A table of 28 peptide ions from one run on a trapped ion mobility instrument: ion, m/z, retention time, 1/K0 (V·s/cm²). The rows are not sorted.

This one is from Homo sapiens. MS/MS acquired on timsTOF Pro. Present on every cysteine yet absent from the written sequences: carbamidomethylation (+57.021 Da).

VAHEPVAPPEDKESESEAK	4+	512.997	23.7	0.832
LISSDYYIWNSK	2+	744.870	63.5	1.022
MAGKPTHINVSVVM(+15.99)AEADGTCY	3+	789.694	52.1	0.917
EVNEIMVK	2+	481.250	34.0	0.825
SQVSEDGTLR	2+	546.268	22.3	0.850
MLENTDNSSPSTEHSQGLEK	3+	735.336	28.9	0.912
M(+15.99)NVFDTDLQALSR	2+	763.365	69.0	1.024
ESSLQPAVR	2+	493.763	25.9	0.815
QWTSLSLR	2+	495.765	50.1	0.853
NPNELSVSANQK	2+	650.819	26.8	0.933
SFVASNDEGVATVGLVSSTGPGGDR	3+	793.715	64.2	1.067
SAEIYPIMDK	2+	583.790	49.4	0.904
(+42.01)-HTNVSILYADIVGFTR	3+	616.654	78.2	0.838
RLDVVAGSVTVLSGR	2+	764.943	56.7	1.032
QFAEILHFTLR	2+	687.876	72.7	1.030
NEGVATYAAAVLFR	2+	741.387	79.3	1.009
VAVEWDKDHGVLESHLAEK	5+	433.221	46.9	0.818
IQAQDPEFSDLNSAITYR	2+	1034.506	67.9	1.194
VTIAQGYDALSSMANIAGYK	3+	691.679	88.2	0.956
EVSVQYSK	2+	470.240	22.7	0.817
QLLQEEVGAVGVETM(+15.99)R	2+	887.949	58.1	1.092
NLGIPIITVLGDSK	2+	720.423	90.7	1.022
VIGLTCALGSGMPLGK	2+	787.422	74.4	1.045
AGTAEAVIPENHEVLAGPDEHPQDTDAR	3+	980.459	46.2	1.069
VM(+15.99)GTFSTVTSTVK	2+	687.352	42.5	0.977
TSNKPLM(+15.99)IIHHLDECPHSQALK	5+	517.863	39.0	0.817
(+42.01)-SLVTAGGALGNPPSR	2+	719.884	58.5	1.022
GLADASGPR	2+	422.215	20.2	0.767